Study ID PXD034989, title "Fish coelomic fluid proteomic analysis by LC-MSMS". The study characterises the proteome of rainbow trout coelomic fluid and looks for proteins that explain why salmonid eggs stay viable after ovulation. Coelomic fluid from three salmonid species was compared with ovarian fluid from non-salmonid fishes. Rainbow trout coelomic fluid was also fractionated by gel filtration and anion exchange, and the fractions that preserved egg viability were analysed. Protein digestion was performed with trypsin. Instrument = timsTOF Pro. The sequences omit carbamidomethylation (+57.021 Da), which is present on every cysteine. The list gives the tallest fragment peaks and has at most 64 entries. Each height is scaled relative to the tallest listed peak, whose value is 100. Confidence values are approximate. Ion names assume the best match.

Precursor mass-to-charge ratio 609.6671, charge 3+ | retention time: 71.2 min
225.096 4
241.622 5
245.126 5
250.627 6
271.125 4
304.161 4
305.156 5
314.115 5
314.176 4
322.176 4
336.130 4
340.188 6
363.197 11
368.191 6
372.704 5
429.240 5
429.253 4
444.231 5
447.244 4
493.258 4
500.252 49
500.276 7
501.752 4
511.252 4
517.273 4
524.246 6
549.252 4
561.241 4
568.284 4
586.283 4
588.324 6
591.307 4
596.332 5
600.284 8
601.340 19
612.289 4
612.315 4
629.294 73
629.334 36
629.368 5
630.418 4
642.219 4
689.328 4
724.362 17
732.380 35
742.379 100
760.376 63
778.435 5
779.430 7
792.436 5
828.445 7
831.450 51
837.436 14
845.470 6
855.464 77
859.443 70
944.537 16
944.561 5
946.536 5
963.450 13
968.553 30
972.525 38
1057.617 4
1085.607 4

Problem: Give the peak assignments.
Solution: 363.197 = y3+ +STR | 500.252 = y4+ +H | 250.627 = y4++ | 629.294 = y5+ +E | 742.379 = y6+ +L | 855.464 = y7+ +I | 968.553 = y8+ +L | 629.334 = b5+ | 760.376 = b6+ +M | 859.443 = b7+ +V | 972.525 = b8+ +L | 1085.607 = b9+ +I | 241.622 = y4-H2O++ | 724.362 = y6-H2O+ | 591.307 = y10-NH3++ | 368.191 = b3-NH3+ | 612.315 = b5-NH3+ | 601.340 = a5+ | 732.380 = a6+ | 831.450 = a7+ | 944.537 = a8+ | 1057.617 = a9+ | 225.096 = int(HS) | 245.126 = int(PF)

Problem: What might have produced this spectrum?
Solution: LDRPFMVLILEHSTR [confident]

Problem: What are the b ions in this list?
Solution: b5, b6, b7, b8 and b9.

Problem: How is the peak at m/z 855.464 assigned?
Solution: That peak, m/z 855.464, is y7+: the last 7 residues (ILEHSTR), charge 1+.

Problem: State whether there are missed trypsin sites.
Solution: None present.

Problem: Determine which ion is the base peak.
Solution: m/z: 742.379 | Ion: y6+ | Description: the last 6 residues (LEHSTR), charge 1+